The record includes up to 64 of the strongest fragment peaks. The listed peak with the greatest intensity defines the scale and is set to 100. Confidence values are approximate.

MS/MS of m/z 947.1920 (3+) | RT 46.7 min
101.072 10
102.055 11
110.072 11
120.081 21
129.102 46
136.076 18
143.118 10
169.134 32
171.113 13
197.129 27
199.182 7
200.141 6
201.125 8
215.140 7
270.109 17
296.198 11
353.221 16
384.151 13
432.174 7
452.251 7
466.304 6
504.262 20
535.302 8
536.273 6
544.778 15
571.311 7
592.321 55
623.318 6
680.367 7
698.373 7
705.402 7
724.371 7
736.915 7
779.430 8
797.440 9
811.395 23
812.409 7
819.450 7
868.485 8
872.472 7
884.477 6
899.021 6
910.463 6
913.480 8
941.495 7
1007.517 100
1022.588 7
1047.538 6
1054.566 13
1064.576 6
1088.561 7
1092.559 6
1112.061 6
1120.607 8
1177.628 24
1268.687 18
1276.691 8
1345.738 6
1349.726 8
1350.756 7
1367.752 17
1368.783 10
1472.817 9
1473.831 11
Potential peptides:
  EGTLPTVVSGLVDVPVVGLPVSTGYGAGAK (99%)
Chemical formula: C128H211N31O41
Calculated monoisotopic mass: 2838.5379 Da
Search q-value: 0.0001
From protein: Phosphoribosylaminoimidazole carboxylase related protein (MMP0809, Q6LZ20)
Observed mass: 2838.554 Da
Annotated peaks: y7+ (623.318), y8+ (724.371), y9+ (811.395), y10+ (910.463), y11+ (1007.517), y11++ (504.262), y12+ (1120.607), y13+ (1177.628), y14+ (1276.691), y16+ (1472.817), y16++ (736.915), b7+ (698.373), b8+ (797.440), b9+ (884.477), b10+ (941.495), b11+ (1054.566), b13+ (1268.687), b14+ (1367.752), y1-H2O+ (129.102), y2-H2O+ (200.141), y2-NH3+ (201.125), b3-H2O+ (270.109), b7-H2O+ (680.367), b8-H2O+ (779.430), b14-H2O+ (1349.726), a1+ (102.055), internal GL-CO (143.118), internal VP-CO (169.134), internal GL (171.113), internal VP (197.129), internal TL (215.140), internal VPV (296.198), internal PVVG (353.221), internal PVVGL (466.304), imm(Y) (136.076), y16+ 13C (1473.831)

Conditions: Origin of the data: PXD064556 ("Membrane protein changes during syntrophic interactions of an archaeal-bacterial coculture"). Species in the dataset: Nitratidesulfovibrio vulgaris str. Hildenborough and Methanococcus maripaludis S2. Sample conditions: treatment: monoculture; material: whole cells; medium: CCMA medium, anaerobic, 37 °C; time: stationary phase. The peptides come from proteins digested with trypsin. Acquired on Orbitrap Exploris 480 with HCD.